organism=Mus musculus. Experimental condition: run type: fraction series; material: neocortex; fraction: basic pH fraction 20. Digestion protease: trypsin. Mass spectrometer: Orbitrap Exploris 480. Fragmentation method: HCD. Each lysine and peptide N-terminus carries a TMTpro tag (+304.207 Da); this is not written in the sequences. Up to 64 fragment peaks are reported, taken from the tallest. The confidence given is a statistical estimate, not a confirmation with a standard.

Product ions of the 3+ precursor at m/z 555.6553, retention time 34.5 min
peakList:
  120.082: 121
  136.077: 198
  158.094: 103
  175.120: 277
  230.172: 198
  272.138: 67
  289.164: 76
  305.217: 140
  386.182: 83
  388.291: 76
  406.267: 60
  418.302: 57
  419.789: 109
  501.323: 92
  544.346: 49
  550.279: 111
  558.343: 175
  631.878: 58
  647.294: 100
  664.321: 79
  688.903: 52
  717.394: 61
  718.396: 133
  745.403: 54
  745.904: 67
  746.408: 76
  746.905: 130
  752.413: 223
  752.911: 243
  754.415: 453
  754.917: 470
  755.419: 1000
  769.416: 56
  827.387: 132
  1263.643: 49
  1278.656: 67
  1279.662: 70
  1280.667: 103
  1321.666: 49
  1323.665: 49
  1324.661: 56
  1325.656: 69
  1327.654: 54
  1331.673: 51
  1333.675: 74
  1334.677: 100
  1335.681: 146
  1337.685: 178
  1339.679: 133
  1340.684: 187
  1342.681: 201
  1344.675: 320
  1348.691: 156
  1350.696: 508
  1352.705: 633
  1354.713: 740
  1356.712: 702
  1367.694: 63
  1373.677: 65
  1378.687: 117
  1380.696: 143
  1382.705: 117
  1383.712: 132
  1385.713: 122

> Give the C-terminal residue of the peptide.
R, arginine.

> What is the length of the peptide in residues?
Length: 8 residues.

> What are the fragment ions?
120.082 is F immonium | 136.077 is Y immonium | 158.094 is y1-NH3 | 175.120 is y1 | 272.138 is y2-NH3 | 289.164 is y2 | 305.217 is whole tag | 386.182 is y3-NH3 | 406.267 is b1 | 419.789 is b2 2+ | 501.323 is b3 2+ | 550.279 is y4 | 558.343 is b4 2+ | 631.878 is b5 2+ | 647.294 is y5-NH3 | 664.321 is y5 | 688.903 is b6 2+ | 827.387 is y6

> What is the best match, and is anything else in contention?
TKYNFNNR (confidence 99%)

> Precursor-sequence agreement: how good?
We calculate m/z 555.6503, so the error is +9.0 ppm.

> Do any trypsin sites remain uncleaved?
1 in total, after K2.